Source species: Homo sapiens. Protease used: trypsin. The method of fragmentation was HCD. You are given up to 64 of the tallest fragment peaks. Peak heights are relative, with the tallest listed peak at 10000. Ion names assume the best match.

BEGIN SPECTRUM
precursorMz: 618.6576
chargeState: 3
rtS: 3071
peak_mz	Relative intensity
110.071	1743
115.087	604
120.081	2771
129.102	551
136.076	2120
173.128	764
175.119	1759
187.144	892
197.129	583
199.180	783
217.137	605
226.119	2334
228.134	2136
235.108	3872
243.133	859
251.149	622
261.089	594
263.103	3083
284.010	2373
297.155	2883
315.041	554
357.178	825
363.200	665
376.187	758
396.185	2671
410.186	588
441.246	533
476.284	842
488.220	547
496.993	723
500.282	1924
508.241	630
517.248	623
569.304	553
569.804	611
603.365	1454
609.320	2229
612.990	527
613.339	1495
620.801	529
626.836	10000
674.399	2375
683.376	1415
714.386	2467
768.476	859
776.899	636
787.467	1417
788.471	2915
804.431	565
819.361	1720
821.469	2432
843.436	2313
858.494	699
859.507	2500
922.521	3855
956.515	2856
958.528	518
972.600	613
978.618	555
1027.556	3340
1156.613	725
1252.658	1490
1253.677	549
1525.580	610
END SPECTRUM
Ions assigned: 110.071 -> imm(H); 175.119 -> y1; 228.134 -> b3; 297.155 -> int. PQA; 357.178 -> b4; 363.200 -> y3; 476.284 -> y4; 488.220 -> b5; 569.304 -> y10-H2O++; 569.804 -> y10-NH3++; 613.339 -> y5; 626.836 -> y11++; 683.376 -> y12++; 714.386 -> y6; 843.436 -> y7; 956.515 -> y8; 1027.556 -> y9; 1252.658 -> y11
Ranking:
  GGLEMLPQALETHLTSR picked at isotope +1, very likely, 90%
Share of listed intensity explained: 38%
Backbone bonds with an ion: 12 of 16
From protein: Protoporphyrinogen oxidase (PPOX, P50336)
Location: 231-247
Protein's organism: Homo sapiens
Neutral mass: 1852.951 Da (M+1 peak)